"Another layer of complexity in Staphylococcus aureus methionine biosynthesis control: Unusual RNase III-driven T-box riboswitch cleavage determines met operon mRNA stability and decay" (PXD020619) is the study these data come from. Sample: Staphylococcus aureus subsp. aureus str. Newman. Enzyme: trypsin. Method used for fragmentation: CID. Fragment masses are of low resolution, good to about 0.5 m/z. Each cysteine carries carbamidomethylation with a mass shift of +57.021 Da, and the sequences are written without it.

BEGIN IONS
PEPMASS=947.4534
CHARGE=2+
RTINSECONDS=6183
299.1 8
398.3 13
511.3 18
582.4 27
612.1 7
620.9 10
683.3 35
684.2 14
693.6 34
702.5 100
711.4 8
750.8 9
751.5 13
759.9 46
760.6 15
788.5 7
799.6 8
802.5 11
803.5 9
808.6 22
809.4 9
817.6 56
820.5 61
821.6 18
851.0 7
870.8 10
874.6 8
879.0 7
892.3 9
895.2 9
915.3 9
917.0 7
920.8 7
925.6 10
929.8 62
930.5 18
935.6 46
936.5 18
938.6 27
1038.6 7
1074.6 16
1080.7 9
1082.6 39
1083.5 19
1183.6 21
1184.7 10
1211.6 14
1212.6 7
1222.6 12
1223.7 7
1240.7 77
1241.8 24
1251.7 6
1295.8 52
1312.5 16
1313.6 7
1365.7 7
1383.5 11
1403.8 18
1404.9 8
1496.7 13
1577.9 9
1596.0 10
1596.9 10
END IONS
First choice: FLDDYGTFDHTALVNR(+10)
Match confidence: very high, 99%
Theoretical neutral mass: 1892.8932 Da
Bonds covered: 13 of 15
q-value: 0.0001
Measured neutral mass: 1892.892 Da
Order taken from the database: F1-L2, N15-R16
Assignments:
299.1  y2
398.3  y3
511.3  y4
582.4  y5
612.1  y11-H2O(2+)
620.9  y11(2+)
683.3  y6
684.2  y6+i
693.6  y12-H2O(2+)
702.5  y12(2+)
711.4  b6
750.8  y13-H2O(2+)
759.9  y13(2+)
802.5  y7-H2O
817.6  y14(2+)
820.5  y7
821.6  y7+i
935.6  y8
936.5  y8+i
938.6  prec-H2O(2+)
1074.6  b9
1082.6  y9
1083.5  y9+i
1183.6  y10
1184.7  y10+i
1211.6  b10
1212.6  b10+i
1222.6  y11-H2O
1223.7  y11-H2O+i
1240.7  y11
1241.8  y11+i
1312.5  b11
1313.6  b11+i
1365.7  b12-H2O
1383.5  b12
1403.8  y12
1404.9  y12+i
1496.7  b13